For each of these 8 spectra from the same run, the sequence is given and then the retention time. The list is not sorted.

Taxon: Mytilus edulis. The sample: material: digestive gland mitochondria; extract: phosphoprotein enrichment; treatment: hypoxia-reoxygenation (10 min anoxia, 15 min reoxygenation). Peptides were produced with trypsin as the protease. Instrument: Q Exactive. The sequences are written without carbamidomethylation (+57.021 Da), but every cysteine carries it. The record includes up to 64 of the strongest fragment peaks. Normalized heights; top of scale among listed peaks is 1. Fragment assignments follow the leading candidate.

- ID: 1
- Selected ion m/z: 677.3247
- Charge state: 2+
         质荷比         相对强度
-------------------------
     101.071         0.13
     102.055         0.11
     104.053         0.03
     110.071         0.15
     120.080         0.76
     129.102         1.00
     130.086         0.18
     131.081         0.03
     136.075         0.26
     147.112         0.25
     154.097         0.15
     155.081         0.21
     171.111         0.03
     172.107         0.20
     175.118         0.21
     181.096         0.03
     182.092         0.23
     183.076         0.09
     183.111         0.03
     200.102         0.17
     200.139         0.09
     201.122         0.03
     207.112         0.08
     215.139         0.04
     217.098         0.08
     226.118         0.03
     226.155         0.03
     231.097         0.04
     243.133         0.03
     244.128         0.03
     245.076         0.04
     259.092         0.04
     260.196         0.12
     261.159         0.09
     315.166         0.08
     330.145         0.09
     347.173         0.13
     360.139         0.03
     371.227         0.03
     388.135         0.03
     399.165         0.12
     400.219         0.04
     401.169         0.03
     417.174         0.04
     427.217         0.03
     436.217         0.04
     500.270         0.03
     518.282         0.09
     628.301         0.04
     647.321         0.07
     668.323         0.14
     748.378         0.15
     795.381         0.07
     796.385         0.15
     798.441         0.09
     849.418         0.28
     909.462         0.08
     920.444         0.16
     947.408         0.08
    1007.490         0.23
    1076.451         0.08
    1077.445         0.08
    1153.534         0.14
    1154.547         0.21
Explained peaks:
a1	101.071
Imm-E	102.055
Imm-F	120.080
y1-H2O	129.102
y1-NH3	130.086
y1	147.112
a2	172.107
b2-H2O	182.092
b2-NH3	183.076
b2	200.102
internal EI-CO	215.139
internal TE	231.097
internal EI	243.133
internal EE	259.092
y2	260.196
b3-NH3	330.145
b3	347.173
internal TEE	360.139
y3-H2O	371.227
internal EEE	388.135
b4-NH3	417.174
y4-H2O	500.270
y4	518.282
y5	647.321
parent-H2O++	668.323
y6	748.378
y7	849.418
y8	920.444
b9-H2O	947.408
y9	1007.490
b10-H2O	1076.451
b10-NH3	1077.445
y10	1154.547
Proposed peptide: QAFSATTEEEIK (prob. 0.90)
RT: 54.2 min

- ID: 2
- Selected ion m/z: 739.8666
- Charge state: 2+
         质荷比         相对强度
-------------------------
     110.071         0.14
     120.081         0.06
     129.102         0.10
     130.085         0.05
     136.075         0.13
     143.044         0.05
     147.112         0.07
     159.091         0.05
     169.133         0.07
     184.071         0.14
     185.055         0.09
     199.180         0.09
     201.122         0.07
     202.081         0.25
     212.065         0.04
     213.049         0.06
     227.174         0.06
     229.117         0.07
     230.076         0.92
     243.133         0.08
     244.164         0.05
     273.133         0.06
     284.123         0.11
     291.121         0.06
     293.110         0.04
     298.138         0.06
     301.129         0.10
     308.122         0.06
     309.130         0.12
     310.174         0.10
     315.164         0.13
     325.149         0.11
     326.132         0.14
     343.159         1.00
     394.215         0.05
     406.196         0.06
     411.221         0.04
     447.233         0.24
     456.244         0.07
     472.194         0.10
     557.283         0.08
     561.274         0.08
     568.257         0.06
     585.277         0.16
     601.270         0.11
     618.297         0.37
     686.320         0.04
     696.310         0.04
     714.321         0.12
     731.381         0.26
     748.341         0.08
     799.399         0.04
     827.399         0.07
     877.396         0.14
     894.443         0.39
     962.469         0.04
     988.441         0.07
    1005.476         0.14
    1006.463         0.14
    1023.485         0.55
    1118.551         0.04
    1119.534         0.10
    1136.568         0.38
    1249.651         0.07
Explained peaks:
Imm-H	110.071
y1-H2O	129.102
y1-NH3	130.085
Imm-Y	136.075
y1	147.112
internal LL-CO	199.180
internal DL-CO	201.122
a2	202.081
b2-H2O	212.065
b2-NH3	213.049
internal LL	227.174
internal DL	229.117
b2	230.076
internal LE	243.133
internal HY-CO	273.133
internal EY	293.110
internal HY	301.129
internal GNH	309.130
y2	310.174
a3	315.164
b3-H2O	325.149
b3-NH3	326.132
b3	343.159
internal LEY	406.196
y3	447.233
b4	456.244
internal GNHY	472.194
y4	561.274
b5-NH3	568.257
y5-NH3	601.270
y5	618.297
y6	731.381
b6	748.341
y7	894.443
y8-H2O	1005.476
y8-NH3	1006.463
y8	1023.485
y9-H2O	1118.551
y9-NH3	1119.534
y9	1136.568
y10	1249.651
Proposed peptide: NDLLEYIGNHYK (prob. 0.99)
RT: 97.3 min

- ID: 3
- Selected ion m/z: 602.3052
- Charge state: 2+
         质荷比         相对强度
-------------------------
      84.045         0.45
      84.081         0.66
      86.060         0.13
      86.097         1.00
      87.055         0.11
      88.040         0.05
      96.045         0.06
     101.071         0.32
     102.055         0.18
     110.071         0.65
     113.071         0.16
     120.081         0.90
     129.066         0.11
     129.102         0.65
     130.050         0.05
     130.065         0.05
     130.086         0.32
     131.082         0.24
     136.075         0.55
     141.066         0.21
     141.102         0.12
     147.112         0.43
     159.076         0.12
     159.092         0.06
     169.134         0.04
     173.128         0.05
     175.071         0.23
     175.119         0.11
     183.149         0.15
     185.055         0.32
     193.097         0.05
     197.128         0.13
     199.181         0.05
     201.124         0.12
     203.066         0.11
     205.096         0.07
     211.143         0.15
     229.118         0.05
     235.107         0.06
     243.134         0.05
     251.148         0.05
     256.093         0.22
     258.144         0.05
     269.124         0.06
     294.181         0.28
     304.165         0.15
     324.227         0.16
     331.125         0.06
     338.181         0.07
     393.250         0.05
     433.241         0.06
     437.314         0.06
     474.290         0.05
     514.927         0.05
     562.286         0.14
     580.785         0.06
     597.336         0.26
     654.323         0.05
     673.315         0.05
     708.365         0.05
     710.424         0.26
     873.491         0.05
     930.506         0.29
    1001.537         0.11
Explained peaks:
Imm-K-NH3	84.081
Imm-L/I	86.097
a1	88.040
internal AG-CO	101.071
Imm-F	120.081
internal AG	129.066
y1-H2O	129.102
y1-NH3	130.086
internal SA-CO	131.082
Imm-Y	136.075
internal SA-H2O	141.066
y1	147.112
internal SA	159.076
a2	175.071
b2-H2O	185.055
b2	203.066
internal GF	205.096
b3-H2O	256.093
y2	294.181
internal GFV	304.165
b4	331.125
y3	393.250
y5	597.336
y6	710.424
y7	873.491
y8	930.506
y9	1001.537
Proposed peptide: DSAGYIGFVFK (prob. 0.99)
RT: 116.6 min

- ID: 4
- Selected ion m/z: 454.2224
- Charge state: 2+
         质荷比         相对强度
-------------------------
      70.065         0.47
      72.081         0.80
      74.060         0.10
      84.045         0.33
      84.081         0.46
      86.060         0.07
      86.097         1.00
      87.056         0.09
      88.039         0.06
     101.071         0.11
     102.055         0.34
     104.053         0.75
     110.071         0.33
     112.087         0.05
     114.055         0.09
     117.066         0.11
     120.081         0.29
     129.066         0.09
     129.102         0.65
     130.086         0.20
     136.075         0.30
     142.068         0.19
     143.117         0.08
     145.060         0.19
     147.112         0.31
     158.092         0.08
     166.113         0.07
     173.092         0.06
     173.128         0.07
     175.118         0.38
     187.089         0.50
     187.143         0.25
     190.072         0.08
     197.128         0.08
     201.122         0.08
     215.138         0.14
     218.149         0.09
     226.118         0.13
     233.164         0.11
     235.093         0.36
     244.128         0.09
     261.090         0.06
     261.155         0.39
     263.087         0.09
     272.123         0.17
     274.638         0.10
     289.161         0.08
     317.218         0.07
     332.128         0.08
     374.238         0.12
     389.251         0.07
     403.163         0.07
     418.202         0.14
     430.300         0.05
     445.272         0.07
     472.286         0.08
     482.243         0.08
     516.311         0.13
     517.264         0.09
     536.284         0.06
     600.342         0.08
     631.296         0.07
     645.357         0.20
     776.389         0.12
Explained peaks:
Imm-E-H2O	84.045
Imm-K-NH3	84.081
Imm-L/I	86.097
Imm-N	87.056
Imm-E	102.055
Imm-M	104.053
y1-H2O	129.102
y1-NH3	130.086
y1	147.112
a2	235.093
y2-NH3	244.128
y2	261.155
b2	263.087
internal EAA	272.123
internal MEA	332.128
y3	374.238
internal MEAA	403.163
y4	445.272
y5	516.311
y6	645.357
y7	776.389
Proposed peptide: MMEAAINK (prob. 0.99)
RT: 35.7 min

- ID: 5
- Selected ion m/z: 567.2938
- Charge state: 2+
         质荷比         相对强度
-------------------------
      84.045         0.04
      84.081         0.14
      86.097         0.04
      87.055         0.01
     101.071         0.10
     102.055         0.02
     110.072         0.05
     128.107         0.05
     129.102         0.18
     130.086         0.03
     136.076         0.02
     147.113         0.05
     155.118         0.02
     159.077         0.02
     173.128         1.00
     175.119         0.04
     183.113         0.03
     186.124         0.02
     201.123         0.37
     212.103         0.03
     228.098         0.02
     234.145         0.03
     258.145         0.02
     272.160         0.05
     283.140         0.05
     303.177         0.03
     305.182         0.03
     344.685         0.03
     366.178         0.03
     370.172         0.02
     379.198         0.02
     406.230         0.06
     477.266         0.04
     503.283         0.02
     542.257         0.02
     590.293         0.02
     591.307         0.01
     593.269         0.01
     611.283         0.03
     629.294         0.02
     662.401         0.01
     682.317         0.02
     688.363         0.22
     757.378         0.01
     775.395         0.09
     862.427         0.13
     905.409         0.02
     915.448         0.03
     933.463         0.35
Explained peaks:
Imm-K-NH3	84.081
Imm-N	87.055
y1-H2O	129.102
y1-NH3	130.086
y1	147.113
internal AS	159.077
a2	173.128
b2-H2O	183.113
b2	201.123
internal PN	212.103
y2	234.145
internal VAS	258.145
b3	272.160
internal PNA	283.140
y3	305.182
y7++	344.685
internal SPNA	370.172
y8-H2O++	379.198
y4	406.230
y5	477.266
internal PNATAS	542.257
y6	591.307
y7	688.363
y8-H2O	757.378
y8	775.395
y9	862.427
y10-H2O	915.448
y10	933.463
Proposed peptide: TVASSPNATASK (prob. 0.99)
RT: 12.2 min

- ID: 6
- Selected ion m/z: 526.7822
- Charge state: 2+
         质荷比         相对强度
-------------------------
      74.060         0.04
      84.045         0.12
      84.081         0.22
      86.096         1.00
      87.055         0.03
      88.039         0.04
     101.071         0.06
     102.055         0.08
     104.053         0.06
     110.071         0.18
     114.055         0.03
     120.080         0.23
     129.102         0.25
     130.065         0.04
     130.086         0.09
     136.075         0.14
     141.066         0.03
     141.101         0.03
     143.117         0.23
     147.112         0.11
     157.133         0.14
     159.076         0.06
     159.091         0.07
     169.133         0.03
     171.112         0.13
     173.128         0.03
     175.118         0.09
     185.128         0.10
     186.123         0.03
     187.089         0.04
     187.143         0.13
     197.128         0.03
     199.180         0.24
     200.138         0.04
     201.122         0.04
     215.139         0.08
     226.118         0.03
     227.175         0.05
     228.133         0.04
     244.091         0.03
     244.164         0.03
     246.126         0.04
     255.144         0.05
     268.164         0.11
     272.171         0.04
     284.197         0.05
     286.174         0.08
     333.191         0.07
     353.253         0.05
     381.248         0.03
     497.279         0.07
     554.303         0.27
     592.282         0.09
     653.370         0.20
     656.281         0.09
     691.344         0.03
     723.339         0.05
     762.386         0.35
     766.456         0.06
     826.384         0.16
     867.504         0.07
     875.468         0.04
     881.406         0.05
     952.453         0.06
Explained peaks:
Imm-L/I	86.096
Imm-N	87.055
Imm-M	104.053
Imm-Y	136.075
y1	175.118
a2	199.180
b2	227.175
internal GIG	228.133
b3	284.197
y5-CH4SO	592.282
y5	656.281
y7-CH4SO	762.386
y7	826.384
y8-CH4SO	875.468
Proposed peptide: IIGIGM[Oxidation]NYR (prob. 0.90)
Likely interfering peptide: ALTLVGPQPR (2+), giving b2 185.128, y2 272.171, b3 286.174, y4 497.279, y5 554.303, y6 653.370, y7 766.456, y8 867.504
RT: 60.0 min

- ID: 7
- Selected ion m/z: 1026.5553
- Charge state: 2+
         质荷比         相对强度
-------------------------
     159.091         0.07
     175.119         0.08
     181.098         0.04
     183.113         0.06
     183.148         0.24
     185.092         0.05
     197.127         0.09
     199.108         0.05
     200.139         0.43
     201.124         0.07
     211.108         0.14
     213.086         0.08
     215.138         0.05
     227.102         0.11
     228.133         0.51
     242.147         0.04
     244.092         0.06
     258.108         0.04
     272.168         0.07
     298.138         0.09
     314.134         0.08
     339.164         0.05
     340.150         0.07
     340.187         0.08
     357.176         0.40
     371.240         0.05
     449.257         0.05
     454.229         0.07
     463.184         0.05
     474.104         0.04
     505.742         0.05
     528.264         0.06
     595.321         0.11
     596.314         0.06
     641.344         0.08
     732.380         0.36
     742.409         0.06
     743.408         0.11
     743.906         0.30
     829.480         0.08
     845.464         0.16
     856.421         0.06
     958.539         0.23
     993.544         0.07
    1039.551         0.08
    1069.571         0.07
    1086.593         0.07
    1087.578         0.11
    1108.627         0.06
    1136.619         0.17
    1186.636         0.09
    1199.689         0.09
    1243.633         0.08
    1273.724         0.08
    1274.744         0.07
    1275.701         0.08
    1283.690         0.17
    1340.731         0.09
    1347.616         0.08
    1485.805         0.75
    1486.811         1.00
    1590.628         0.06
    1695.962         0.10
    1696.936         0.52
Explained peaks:
a2	200.139
b2-NH3	211.108
b2	228.133
internal PDT	314.134
b3-H2O	339.164
b3-NH3	340.150
internal LEP	340.187
b3	357.176
b4	454.229
internal PDTTL	528.264
y5	595.321
internal PDTTLL	641.344
y6	732.380
y13++	743.408
y7	845.464
y8	958.539
y11	1273.724
y13	1485.805
y13 isotope	1486.811
Proposed peptide: NLEPIPDTTLLIHFFGPK (prob. 0.90)
RT: 145.6 min

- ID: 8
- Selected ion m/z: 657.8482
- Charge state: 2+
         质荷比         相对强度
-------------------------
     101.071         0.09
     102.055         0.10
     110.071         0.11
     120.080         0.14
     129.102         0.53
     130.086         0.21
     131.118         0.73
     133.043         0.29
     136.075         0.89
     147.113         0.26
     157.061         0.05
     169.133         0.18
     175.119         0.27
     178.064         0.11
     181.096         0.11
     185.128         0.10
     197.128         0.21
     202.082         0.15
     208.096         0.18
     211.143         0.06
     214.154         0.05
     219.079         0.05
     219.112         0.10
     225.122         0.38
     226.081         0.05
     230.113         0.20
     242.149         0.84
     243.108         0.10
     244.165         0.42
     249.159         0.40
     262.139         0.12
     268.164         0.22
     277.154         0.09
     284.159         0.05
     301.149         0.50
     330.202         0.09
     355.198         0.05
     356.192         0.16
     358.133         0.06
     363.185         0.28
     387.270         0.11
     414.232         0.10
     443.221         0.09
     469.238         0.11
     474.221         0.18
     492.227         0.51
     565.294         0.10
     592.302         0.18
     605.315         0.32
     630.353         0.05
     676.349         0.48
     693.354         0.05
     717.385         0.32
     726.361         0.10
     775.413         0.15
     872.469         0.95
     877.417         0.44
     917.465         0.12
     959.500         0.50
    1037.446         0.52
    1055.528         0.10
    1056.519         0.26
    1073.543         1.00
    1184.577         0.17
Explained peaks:
Imm-Q	101.071
Imm-E	102.055
y1-H2O	129.102
y1-NH3	130.086
y1	147.113
internal PV-CO	169.133
internal AI	185.128
internal PV	197.128
internal NS	202.082
a2	214.154
b2-NH3	225.122
b2	242.149
internal QN	243.108
y2	262.139
internal PVA	268.164
internal SPV	284.159
internal SPVA	355.198
b3	356.192
y3	363.185
b4	443.221
y4-H2O	474.221
y4	492.227
y11-H2O++	592.302
y5	605.315
y6	676.349
b7-NH3	693.354
y7	775.413
y8	872.469
y9	959.500
y10-H2O	1055.528
y10-NH3	1056.519
y10	1073.543
y11-NH3	1184.577
Proposed peptide: LQNSPVAIETDK (prob. 0.99)
RT: 53.1 min